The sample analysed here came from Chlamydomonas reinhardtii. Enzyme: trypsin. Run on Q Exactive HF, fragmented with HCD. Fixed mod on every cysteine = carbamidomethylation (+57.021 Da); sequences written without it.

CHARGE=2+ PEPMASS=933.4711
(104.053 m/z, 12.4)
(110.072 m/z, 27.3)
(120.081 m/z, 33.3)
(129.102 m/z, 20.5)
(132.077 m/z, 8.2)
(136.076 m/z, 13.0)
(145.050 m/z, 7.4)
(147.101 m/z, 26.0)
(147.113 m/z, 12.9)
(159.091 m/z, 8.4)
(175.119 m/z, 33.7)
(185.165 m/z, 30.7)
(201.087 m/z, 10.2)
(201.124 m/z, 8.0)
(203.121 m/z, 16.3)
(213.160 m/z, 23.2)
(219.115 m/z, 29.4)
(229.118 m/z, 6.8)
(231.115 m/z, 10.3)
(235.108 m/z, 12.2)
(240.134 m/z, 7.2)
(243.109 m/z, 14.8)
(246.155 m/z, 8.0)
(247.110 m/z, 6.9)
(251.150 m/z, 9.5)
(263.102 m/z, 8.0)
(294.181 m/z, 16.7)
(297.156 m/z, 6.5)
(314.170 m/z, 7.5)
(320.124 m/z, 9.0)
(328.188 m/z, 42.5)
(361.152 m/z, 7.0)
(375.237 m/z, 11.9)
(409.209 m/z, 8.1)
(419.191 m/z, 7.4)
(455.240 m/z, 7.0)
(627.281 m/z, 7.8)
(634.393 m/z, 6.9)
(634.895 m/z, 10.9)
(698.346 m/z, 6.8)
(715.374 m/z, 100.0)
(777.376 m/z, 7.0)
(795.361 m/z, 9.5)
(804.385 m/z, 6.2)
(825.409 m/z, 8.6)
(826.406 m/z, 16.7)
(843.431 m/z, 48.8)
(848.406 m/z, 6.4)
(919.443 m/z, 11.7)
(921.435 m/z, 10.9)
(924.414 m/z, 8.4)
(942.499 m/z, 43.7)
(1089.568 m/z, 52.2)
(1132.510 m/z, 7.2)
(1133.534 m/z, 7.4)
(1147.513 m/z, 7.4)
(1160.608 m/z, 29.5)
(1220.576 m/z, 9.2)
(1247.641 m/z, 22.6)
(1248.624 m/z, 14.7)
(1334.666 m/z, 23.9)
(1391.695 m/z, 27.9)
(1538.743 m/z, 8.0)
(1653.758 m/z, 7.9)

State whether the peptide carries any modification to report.
No modifications to list.

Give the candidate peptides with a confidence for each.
{"VLDFGSSAFVQPNETVR": 0.99}

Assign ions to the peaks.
[(120.081, "imm. F"), (175.119, "y1"), (185.165, "a2"), (201.124, "internal TV"), (213.160, "b2"), (219.115, "internal AF"), (229.118, "internal LD"), (235.108, "internal DF-CO"), (263.102, "internal DF"), (320.124, "internal DFG"), (328.188, "b3"), (375.237, "y3"), (698.346, "y6-NH3"), (715.374, "y6"), (777.376, "b8"), (826.406, "y7-NH3"), (843.431, "y7"), (942.499, "y8"), (1089.568, "y9"), (1160.608, "y10"), (1247.641, "y11"), (1248.624, "b12"), (1334.666, "y12"), (1391.695, "y13"), (1538.743, "y14")]

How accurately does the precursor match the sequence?
The error is -2.3 ppm, given a calculated m/z of 933.4732.

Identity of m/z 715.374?
You are looking at y6 at m/z 715.374, which corresponds to the last 6 residues (PNETVR), charge 1+.